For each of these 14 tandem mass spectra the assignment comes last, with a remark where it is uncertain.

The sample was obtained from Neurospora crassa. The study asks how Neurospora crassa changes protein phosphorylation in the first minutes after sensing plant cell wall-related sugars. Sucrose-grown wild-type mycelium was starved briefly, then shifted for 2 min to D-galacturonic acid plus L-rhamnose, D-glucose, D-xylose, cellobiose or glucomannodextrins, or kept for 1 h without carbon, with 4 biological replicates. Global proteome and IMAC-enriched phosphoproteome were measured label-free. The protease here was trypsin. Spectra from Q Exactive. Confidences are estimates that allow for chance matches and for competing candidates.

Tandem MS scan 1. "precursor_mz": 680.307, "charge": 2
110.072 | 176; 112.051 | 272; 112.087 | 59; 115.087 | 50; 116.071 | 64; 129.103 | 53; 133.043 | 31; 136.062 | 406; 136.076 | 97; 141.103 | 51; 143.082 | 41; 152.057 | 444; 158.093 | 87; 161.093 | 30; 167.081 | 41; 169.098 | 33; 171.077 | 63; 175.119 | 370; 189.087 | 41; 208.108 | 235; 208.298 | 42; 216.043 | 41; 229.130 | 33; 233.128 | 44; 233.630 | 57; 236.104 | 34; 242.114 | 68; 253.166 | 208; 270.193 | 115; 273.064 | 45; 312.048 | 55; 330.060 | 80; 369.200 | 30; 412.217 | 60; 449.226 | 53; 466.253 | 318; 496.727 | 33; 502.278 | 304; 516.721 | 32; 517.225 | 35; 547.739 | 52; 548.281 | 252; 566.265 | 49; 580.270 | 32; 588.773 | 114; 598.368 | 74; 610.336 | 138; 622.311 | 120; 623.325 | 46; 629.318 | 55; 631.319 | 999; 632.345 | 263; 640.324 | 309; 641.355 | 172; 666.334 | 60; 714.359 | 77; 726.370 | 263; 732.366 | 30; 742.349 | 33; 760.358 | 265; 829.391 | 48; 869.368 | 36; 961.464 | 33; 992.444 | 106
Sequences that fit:
#1 LRYS[Phospho]PDSASGAR | 90%
Mods: phosphorylation on S4; Elemental formula: C53H87N18O22P; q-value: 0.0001; Order not shown by the fragments: L1-R2, Y3-S4, P5-D6, S7-A11
Ions assigned: immonium R-NH3 (112.087) | immonium Y (136.076) | y1-NH3 (158.093) | y1 (175.119) | y2-NH3 (229.130) | b2-NH3 (253.166) | b2 (270.193) | y10-H3PO4++ (496.727) | b4-H3PO4 (502.278) | y6 (548.281) | prec-H3PO4++ (631.319) | b6-H3PO4 (714.359) | y8-H2O (742.349) | y8 (760.358) | y9-H3PO4 (829.391) | y10-H3PO4 (992.444)

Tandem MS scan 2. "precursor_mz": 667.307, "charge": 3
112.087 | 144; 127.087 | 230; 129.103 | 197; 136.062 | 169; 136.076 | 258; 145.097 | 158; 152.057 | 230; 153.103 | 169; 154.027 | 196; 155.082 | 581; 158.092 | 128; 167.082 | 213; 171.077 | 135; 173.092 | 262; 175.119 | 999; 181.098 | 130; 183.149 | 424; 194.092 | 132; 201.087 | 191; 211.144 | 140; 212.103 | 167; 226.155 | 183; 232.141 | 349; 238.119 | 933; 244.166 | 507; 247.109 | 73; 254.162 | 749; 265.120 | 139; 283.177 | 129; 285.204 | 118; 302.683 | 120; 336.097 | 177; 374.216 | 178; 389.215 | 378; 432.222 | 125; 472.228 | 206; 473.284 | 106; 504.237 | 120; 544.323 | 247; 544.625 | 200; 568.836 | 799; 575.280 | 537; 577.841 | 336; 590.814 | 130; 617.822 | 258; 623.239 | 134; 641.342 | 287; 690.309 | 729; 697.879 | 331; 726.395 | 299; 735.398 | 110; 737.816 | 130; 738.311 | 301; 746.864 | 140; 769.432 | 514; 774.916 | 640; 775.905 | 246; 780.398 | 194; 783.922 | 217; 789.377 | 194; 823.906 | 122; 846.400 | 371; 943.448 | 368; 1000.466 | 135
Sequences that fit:
#1 ATT[Phospho]PGLTGRES[Phospho]PQAVAGAR | 95%
#2 AT[Phospho]TPGLTGRES[Phospho]PQAVAGAR | 5%
Mods: phosphorylation on T3 and phosphorylation on S11; Elemental formula: C76H132N26O33P2; Order not shown by the fragments: A1-T2, P4-G5, L6-S11, P12-Q13, A16-A18
Ions assigned for the leading candidate: immonium R-NH3 (112.087) | a2 (145.097) | b2-H2O (155.082) | y1-NH3 (158.092) | b2 (173.092) | y1 (175.119) | b3-H2O (336.097) | y4 (374.216) | y5 (473.284) | y6 (544.323) | y12-H3PO4++ (590.814) | y13-H3PO4++ (641.342) | y14-H3PO4++ (697.879) | y15-H3PO4++ (726.395) | y14++ (746.864) | y8 (769.432) | y16-H3PO4++ (774.916) | y16++ (823.906)

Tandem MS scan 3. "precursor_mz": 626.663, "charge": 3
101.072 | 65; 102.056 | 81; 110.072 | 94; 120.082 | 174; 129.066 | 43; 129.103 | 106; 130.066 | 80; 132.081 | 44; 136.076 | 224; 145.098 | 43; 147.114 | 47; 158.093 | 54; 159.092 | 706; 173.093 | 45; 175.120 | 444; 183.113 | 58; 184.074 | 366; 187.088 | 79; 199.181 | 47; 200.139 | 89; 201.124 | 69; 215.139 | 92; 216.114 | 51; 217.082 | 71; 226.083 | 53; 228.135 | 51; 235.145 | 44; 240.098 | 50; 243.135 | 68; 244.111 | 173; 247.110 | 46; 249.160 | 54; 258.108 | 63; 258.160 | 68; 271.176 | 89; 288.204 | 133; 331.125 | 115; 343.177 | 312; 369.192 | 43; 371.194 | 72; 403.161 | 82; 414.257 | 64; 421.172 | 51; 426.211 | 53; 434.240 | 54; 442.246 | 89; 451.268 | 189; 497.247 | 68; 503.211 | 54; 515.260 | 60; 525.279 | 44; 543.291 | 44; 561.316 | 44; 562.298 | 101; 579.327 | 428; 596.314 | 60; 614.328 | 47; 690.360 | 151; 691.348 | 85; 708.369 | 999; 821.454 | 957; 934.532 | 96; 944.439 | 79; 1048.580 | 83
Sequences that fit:
#1 VGWVTASENIIEQYLR | 99%
Mods: none; Elemental formula: C85H132N22O26; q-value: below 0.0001; Order not shown by the fragments: V1-W3, S7-E8
Ions assigned: immonium Q (101.072) | immonium E (102.056) | a2 (129.103) | immonium Y (136.076) | int TA-CO (145.098) | y1-NH3 (158.093) | immonium W (159.092) | int TA (173.093) | y1 (175.120) | int VT-H2O (183.113) | int NI-CO (200.139) | int VT (201.124) | int IE-CO (215.139) | int GW-CO (216.114) | int SE (217.082) | int NI (228.135) | int EQ-H2O (240.098) | int IE (243.135) | int GW (244.111) | int EQ (258.108) | y2-NH3 (271.176) | y2 (288.204) | int SEN (331.125) | b3 (343.177) | int IEQ (371.194) | int EQY-H2O (403.161) | int EQY (421.172) | y3-NH3 (434.240) | b4 (442.246) | y3 (451.268) | b5-H2O (525.279) | b5 (543.291) | y4-H2O (561.316) | y4-NH3 (562.298) | y4 (579.327) | b6-H2O (596.314) | b6 (614.328) | y5-H2O (690.360) | y5-NH3 (691.348) | y5 (708.369) | y6 (821.454) | y7 (934.532) | y8 (1048.580)

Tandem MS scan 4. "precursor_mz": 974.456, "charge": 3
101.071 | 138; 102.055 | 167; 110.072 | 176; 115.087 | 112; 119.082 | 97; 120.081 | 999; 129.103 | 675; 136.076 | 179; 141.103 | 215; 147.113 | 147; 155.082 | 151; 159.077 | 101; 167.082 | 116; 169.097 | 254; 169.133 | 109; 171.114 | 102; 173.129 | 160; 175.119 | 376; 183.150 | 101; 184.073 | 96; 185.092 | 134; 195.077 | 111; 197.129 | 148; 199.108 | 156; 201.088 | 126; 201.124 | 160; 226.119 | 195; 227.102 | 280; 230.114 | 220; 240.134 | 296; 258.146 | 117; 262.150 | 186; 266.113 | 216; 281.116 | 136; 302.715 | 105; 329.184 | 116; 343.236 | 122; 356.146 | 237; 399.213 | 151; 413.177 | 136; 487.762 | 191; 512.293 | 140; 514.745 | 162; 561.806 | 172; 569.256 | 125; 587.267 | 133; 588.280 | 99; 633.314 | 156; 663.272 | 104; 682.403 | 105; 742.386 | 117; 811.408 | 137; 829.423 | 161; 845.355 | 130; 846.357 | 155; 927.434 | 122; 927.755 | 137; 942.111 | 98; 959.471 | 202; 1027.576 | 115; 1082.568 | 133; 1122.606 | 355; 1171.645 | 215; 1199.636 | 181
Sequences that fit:
#1 ERGNTLASIASVPSNNPSS[Phospho]PTQSHFSR | 70%
#2 ERGNTLASIASVPSNNPS[Phospho]SPTQSHFSR | 10%
#3 ERGNTLASIASVPS[Phospho]NNPSSPTQSHFSR | 5%
Ions assigned for the leading candidate: immonium Q (101.071) | a1 (102.055) | immonium H (110.072) | immonium F (120.081) | y1 (175.119) | int ASV-H2O (240.134) | int ASV (258.146) | y2 (262.150) | int NTL (329.184) | int PSNN (413.177) | y9-H3PO4++ (514.745) | y5 (633.314) | b7 (742.386) | b8-H2O (811.408) | b8 (829.423) | y8 (959.471) | b11-H2O (1082.568) | a12 (1171.645) | b12 (1199.636)

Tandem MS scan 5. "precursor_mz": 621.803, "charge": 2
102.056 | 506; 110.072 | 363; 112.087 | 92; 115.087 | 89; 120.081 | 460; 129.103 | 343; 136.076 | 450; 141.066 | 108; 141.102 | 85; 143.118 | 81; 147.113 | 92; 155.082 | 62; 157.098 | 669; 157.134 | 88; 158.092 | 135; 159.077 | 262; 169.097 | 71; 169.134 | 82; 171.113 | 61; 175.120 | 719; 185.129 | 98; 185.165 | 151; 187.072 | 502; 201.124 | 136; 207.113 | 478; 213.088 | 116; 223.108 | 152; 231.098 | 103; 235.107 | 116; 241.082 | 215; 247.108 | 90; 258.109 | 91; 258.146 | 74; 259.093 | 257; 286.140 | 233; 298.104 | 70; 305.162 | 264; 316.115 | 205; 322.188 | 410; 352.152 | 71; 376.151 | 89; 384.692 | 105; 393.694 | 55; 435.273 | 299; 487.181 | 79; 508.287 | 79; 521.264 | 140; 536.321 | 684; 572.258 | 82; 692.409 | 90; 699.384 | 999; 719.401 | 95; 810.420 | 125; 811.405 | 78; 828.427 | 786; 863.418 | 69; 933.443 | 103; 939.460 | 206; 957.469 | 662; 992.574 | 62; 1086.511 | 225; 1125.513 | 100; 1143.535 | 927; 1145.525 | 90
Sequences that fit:
#1 VGEEEYTLFR | 99%
Mods: none; Elemental formula: C56H83N13O19; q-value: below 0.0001; Order not shown by the fragments: none
Ions assigned: immonium E (102.056) | immonium R-NH3 (112.087) | immonium F (120.081) | a2 (129.103) | immonium Y (136.076) | b2 (157.098) | y1-NH3 (158.092) | int GE-CO (159.077) | y1 (175.120) | int GE (187.072) | int EE-CO (231.098) | int EE-H2O (241.082) | a3 (258.146) | int EE (259.093) | b3 (286.140) | int GEE-H2O (298.104) | y2-NH3 (305.162) | int GEE (316.115) | y2 (322.188) | y3 (435.273) | y4 (536.321) | y5 (699.384) | y6-H2O (810.420) | y6-NH3 (811.405) | y6 (828.427) | y7-H2O (939.460) | y7 (957.469) | y8 (1086.511) | y9 (1143.535)

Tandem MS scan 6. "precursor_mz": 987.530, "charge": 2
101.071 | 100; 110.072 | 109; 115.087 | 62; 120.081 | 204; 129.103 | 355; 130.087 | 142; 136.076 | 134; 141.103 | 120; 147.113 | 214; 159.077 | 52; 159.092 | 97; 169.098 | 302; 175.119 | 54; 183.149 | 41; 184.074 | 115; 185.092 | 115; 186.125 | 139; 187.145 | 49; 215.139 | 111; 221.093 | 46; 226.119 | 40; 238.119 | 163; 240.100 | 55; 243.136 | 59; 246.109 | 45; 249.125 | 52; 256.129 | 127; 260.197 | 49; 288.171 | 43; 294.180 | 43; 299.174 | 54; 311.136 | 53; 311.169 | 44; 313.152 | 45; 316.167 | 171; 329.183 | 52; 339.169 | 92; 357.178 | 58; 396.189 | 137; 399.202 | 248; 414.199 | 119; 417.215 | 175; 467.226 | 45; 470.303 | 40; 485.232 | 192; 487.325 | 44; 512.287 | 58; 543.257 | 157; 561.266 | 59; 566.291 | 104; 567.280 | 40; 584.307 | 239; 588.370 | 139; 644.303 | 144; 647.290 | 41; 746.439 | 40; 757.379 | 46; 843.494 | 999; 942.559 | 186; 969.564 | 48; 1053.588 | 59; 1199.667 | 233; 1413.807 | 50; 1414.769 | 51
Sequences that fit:
#1 TGSPAFTIEQVPSATQVLK | 99%
Mods: none; Elemental formula: C88H144N22O29; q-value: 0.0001; Order not shown by the fragments: T1-G2, P4-A5, T7-I8, E9-Q10, S13-A14, Q16-V17
Ions assigned: immonium Q (101.071) | immonium F (120.081) | y1-H2O (129.103) | y1-NH3 (130.087) | int PA-CO (141.103) | y1 (147.113) | b2 (159.077) | int PA (169.098) | int SP (185.092) | int TI-CO (187.145) | int TI (215.139) | int SPA-H2O (238.119) | int IE (243.136) | b3 (246.109) | int FT (249.125) | int SPA (256.129) | y2 (260.197) | int TQV-H2O (311.169) | int GSPA (313.152) | int PAF (316.167) | int TQV (329.183) | int EQV-H2O (339.169) | int EQV (357.178) | b5-H2O (396.189) | b5 (414.199) | int PAFT (417.215) | y4-NH3 (470.303) | y4 (487.325) | b6-H2O (543.257) | b6 (561.266) | int PSATQV (584.307) | y5 (588.370) | b7-H2O (644.303) | y7 (746.439) | b8-H2O (757.379) | y8 (843.494) | y9 (942.559) | y10-NH3 (1053.588) | y11 (1199.667) | y13 (1413.807)

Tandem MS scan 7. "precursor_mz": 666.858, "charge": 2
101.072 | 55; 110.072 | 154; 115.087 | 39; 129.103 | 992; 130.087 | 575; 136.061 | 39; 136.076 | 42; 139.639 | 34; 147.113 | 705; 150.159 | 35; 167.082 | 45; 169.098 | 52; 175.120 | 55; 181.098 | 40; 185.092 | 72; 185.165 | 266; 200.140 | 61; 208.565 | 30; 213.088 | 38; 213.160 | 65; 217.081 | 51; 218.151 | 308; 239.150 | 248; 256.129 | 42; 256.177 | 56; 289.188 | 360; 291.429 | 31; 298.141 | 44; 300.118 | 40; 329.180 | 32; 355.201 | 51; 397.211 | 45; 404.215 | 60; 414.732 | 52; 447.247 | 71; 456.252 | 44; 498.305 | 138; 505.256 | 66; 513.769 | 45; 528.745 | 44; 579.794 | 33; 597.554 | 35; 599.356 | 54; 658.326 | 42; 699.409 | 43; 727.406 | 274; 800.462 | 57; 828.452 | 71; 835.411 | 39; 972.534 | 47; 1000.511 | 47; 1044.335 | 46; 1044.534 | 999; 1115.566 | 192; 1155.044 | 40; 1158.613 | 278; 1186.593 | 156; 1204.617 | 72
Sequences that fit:
#1 VRIETQTTDAAK | 99%
Mods: none; Elemental formula: C55H97N17O21; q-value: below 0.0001; Order not shown by the fragments: V1-R2, I3-E4
Ions assigned: immonium Q (101.072) | y1-H2O (129.103) | y1-NH3 (130.087) | y1 (147.113) | y2-H2O (200.140) | int TD (217.081) | y2 (218.151) | b2-NH3 (239.150) | b2 (256.177) | y3 (289.188) | b6-H2O++ (355.201) | y4 (404.215) | b7++ (414.732) | b8-H2O++ (456.252) | b4 (498.305) | y5 (505.256) | b9-H2O++ (513.769) | b5 (599.356) | b6 (727.406) | a7 (800.462) | b7 (828.452) | y8 (835.411) | b9 (1044.534) | b10 (1115.566) | a11 (1158.613) | b11 (1186.593)

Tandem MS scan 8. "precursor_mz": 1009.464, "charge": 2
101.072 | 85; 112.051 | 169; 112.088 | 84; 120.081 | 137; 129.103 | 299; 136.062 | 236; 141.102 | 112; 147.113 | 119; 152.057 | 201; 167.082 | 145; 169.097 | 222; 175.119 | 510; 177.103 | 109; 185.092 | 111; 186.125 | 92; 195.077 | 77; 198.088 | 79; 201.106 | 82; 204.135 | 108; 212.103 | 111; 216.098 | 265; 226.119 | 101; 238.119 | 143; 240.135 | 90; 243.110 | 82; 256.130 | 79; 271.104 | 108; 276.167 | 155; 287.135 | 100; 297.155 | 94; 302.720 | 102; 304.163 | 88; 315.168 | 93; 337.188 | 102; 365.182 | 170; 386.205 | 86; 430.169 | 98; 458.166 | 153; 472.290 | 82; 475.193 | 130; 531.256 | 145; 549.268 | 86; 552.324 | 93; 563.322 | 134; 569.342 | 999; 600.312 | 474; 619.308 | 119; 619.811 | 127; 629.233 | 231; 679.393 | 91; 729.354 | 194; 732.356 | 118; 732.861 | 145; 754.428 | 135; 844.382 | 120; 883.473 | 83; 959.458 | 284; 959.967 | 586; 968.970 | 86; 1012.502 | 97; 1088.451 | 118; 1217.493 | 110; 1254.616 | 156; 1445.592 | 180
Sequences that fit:
#1 [Gln->pyro-Glu]-QLTGTT[Phospho]VNQEEGQPPVTR | 35%
#2 [Gln->pyro-Glu]-QLTGT[Phospho]TVNQEEGQPPVTR | 30%
#3 [Gln->pyro-Glu]-QLT[Phospho]GTTVNQEEGQPPVTR | 25%
Ions assigned for the leading candidate: immonium Q (101.072) | immonium R-NH3 (112.088) | y1 (175.119) | y2 (276.167) | b4-H2O (365.182) | y4 (472.290) | y5-NH3 (552.324) | y5 (569.342) | y6-H2O (679.393) | y7 (754.428) | y8 (883.473) | y9 (1012.502) | y11 (1254.616)

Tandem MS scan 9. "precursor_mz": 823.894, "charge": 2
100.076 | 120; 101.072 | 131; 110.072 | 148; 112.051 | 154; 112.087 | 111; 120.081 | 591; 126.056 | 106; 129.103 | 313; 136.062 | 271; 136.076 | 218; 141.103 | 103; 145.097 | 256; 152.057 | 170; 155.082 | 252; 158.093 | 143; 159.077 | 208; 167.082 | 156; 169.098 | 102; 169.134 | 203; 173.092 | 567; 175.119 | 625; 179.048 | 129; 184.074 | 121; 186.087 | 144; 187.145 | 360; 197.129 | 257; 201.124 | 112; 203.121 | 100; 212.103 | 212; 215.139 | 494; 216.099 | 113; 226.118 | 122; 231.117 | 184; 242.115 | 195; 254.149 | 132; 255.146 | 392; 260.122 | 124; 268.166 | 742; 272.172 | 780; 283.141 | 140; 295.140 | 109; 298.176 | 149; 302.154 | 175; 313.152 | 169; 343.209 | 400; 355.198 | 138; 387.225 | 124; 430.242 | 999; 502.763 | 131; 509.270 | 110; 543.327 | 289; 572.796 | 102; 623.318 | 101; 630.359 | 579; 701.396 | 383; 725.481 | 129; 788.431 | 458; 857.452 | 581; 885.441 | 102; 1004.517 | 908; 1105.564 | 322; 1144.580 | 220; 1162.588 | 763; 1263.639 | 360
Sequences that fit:
#1 ATLTGTFS[Phospho]SASISAPR | 98%
Mods: phosphorylation on S8; Elemental formula: C67H112N19O27P; Order not shown by the fragments: A1-T2, L3-T4, G5-S8
Ions assigned: immonium R-NH3 (112.087) | immonium F (120.081) | int AP-CO (141.103) | a2 (145.097) | b2-H2O (155.082) | y1-NH3 (158.093) | int TG (159.077) | int AP (169.098) | b2 (173.092) | y1 (175.119) | int TL-CO (187.145) | int TL-H2O (197.129) | int SI (201.124) | int TL (215.139) | y2-NH3 (255.146) | b3-H2O (268.166) | y2 (272.172) | y3 (343.209) | b4 (387.225) | y4 (430.242) | y10-H3PO4++ (502.763) | y5 (543.327) | y6 (630.359) | y7 (701.396) | y8 (788.431) | y9-H3PO4 (857.452) | y10-H3PO4 (1004.517) | y11-H3PO4 (1105.564) | y12-H3PO4 (1162.588) | y13-H3PO4 (1263.639)

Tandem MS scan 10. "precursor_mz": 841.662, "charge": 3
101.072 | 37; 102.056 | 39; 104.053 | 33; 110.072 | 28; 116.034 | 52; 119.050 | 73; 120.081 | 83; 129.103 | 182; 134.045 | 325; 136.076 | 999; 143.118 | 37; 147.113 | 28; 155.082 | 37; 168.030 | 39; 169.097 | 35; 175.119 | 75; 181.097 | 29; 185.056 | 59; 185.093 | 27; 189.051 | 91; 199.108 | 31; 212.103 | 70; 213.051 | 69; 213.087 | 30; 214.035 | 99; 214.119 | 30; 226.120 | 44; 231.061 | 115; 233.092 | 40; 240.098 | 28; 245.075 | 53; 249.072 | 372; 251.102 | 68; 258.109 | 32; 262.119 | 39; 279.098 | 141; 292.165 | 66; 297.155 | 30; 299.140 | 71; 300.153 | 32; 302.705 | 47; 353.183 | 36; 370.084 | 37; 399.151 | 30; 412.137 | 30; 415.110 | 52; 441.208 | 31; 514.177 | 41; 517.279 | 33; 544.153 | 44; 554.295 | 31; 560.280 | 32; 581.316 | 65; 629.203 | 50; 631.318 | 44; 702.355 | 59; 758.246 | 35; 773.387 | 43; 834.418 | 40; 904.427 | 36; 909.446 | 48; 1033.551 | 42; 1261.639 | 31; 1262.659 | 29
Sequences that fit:
#1 YKVNFEQLADVS[Phospho]DDDEYYDD | 85%
Mods: phosphorylation on S12; Elemental formula: C107H148N23O46P; Order not shown by the fragments: Y1-K2, V3-Q7, L8-Y17
Ions assigned: immonium Q (101.072) | immonium E (102.056) | y1-H2O (116.034) | immonium F (120.081) | y1 (134.045) | immonium Y (136.076) | int VN (214.119) | y2-H2O (231.061) | int EQ-H2O (240.098) | int DE (245.075) | y2 (249.072) | int YD-CO (251.102) | int EQ (258.109) | int NF (262.119) | int YD (279.098) | b2 (292.165) | int LAD (300.153) | y3 (412.137) | b7 (909.446)

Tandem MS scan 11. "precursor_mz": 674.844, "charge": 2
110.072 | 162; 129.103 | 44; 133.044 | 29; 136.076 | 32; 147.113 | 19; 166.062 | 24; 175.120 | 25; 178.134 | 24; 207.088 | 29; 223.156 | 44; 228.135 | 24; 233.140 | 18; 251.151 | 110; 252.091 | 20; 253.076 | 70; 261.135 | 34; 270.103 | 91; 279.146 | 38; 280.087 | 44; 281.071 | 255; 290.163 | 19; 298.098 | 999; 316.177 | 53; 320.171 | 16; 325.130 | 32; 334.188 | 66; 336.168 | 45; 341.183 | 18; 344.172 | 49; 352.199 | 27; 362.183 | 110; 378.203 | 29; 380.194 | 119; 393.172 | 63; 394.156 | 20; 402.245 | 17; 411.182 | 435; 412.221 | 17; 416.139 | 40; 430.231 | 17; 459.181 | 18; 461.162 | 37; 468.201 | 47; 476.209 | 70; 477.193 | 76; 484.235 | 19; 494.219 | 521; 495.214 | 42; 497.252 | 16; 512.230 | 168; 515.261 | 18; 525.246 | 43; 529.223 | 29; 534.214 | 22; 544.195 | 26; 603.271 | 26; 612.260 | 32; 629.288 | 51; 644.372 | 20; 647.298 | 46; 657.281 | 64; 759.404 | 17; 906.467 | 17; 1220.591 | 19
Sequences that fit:
#1 KGEQFDIEGAVR | 90%
Mods: none; Elemental formula: C58H93N17O20; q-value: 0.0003; Order not shown by the fragments: G2-Q4, I7-E8, G9-V11
Ions assigned: y1 (175.120) | y4 (402.245) | b9-NH3++ (494.219) | y6 (644.372) | y7 (759.404) | y8 (906.467) | y11 (1220.591)

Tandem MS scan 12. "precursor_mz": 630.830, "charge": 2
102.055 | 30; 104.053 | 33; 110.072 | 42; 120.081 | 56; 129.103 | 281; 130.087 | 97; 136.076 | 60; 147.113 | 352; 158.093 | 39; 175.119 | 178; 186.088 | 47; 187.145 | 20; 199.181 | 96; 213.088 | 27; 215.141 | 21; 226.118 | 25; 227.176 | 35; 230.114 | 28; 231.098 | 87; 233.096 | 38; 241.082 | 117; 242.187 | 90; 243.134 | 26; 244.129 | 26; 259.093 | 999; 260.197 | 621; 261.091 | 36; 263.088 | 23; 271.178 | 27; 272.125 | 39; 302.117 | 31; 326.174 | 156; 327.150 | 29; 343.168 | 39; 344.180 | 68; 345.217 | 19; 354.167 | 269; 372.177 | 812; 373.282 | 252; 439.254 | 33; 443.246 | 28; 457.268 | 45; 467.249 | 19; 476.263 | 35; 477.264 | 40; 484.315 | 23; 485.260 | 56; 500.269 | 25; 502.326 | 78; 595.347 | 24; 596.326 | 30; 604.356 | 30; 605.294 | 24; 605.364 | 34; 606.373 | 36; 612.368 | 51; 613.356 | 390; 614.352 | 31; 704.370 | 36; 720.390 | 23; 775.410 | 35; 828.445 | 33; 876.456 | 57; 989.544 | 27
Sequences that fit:
#1 DGVLTAVSTGGQR | 90%
Mods: none; Elemental formula: C51H89N17O20; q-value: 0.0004; Order not shown by the fragments: D1-V3, S8-Q12
Ions assigned: y1-NH3 (158.093) | y1 (175.119) | a3 (244.129) | b3 (272.125) | y3-NH3 (343.168) | y7-NH3++ (344.180) | y6 (605.294) | y7 (704.370) | y8 (775.410) | y9 (876.456) | y10 (989.544)

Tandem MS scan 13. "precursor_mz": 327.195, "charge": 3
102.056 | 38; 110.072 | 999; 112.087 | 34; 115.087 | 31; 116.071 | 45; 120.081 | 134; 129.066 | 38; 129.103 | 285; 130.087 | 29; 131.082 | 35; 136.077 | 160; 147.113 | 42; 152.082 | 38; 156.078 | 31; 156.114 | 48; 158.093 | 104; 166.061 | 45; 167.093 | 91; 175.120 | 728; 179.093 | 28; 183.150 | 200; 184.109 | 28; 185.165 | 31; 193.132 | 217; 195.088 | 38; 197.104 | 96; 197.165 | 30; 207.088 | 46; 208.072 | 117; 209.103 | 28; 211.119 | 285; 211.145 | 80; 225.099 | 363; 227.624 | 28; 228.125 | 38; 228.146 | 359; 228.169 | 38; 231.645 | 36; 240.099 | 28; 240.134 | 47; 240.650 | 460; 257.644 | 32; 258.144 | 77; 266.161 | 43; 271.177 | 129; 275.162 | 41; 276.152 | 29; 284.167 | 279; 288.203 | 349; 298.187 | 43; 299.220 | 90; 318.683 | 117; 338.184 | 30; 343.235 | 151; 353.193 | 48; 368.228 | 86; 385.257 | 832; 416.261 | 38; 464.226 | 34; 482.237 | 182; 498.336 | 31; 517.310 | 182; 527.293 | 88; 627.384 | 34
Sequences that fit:
#1 SHKELPLR | 99%
Mods: none; Elemental formula: C43H74N14O12; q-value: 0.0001; Order not shown by the fragments: none
Ions assigned: immonium E (102.056) | immonium H (110.072) | immonium R-NH3 (112.087) | y1-NH3 (158.093) | y1 (175.120) | int LP-CO (183.150) | y3++ (193.132) | a2 (197.104) | b2-H2O (207.088) | int LP (211.145) | b2 (225.099) | int KE-H2O (240.134) | int KE (258.144) | int HK (266.161) | y2-NH3 (271.177) | y2 (288.203) | y7+++ (298.187) | b3 (353.193) | y3-NH3 (368.228) | y3 (385.257) | b4-H2O (464.226) | b4 (482.237) | y4 (498.336) | y5 (627.384)

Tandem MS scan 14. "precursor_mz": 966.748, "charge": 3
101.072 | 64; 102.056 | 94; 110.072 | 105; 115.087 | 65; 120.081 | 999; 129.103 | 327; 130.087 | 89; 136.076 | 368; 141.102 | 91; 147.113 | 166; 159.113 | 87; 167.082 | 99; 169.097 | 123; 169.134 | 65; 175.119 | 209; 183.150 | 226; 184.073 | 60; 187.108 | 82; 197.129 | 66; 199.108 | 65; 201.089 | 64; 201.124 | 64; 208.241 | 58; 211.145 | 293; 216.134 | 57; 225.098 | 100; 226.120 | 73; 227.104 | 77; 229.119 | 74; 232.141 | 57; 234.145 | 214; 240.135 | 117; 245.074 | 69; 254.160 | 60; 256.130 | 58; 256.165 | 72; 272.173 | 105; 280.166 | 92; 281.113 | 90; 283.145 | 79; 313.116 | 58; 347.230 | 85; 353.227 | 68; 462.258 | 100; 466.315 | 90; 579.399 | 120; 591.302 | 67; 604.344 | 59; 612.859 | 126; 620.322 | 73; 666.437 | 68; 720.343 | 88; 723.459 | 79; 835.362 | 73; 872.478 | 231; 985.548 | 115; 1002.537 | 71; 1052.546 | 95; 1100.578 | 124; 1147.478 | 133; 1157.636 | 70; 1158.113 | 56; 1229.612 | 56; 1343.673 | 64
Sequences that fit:
#1 RPVLLSGFDDENFYDS[Phospho]QDEEDLSK | 90%
#2 RPVLLSGFDDENFY[Phospho]DSQDEEDLSK | 10%
Mods: phosphorylation on S16; Elemental formula: C122H181N30O50P; Order not shown by the fragments: R1-P2, F8-D9, F13-Q17
Ions assigned for the leading candidate: immonium Q (101.072) | immonium E (102.056) | immonium F (120.081) | y1-H2O (129.103) | y1-NH3 (130.087) | immonium Y (136.076) | y1 (147.113) | int PV-CO (169.134) | int PV (197.129) | int LS (201.124) | y2-H2O (216.134) | int DL (229.119) | y2 (234.145) | b2 (254.160) | y3 (347.230) | b3 (353.227) | y4 (462.258) | b4 (466.315) | b5 (579.399) | y5 (591.302) | b6 (666.437) | y6 (720.343) | b7 (723.459) | y7 (835.362) | b9 (985.548) | b10 (1100.578) | y10-H3PO4 (1147.478) | b11 (1229.612) | b12 (1343.673)